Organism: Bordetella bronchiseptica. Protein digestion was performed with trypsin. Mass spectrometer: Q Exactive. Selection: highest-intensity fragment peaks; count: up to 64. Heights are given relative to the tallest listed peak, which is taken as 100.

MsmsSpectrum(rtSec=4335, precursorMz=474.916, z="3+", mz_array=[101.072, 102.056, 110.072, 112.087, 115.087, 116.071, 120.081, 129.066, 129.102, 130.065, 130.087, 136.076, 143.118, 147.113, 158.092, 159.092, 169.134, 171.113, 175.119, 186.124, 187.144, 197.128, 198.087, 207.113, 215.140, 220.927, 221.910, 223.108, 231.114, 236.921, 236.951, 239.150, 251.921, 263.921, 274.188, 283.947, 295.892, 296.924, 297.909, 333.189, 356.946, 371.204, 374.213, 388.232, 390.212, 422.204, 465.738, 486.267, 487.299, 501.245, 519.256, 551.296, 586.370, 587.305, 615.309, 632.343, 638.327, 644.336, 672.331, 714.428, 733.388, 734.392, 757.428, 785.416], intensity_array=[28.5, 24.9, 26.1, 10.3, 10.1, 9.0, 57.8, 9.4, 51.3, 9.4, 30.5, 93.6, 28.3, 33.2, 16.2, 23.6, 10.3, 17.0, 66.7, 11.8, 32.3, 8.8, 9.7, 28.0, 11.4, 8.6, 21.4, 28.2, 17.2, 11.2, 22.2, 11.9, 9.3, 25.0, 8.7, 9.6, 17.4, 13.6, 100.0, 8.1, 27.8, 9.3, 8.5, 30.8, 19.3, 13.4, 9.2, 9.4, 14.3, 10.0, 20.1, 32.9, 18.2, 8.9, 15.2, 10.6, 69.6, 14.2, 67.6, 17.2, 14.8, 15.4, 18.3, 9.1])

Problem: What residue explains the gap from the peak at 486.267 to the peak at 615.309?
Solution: Gap: 129.042 | Match: glutamate (E) | Residue mass: 129.043

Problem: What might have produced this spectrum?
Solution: VRETEGLSYNVR
Estimated probability: 0.99
Close rivals: nothing close

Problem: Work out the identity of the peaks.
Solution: y1 +R = 175.119; y2 +V = 274.188; y3 +N = 388.232; y4 +Y = 551.296; y5 +S = 638.327; b4 = 486.267; b5 +E = 615.309; b6 +G = 672.331; b7 +L = 785.416; y1-NH3 = 158.092; y3-NH3 = 371.204; y6-NH3 = 734.392; b2-NH3 = 239.150; b2-NH3(2+) = 120.081; a6 = 644.336; imm E = 102.056; imm R-NH3 = 112.087; imm Y = 136.076

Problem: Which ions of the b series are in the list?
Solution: b4, b5, b6 and b7.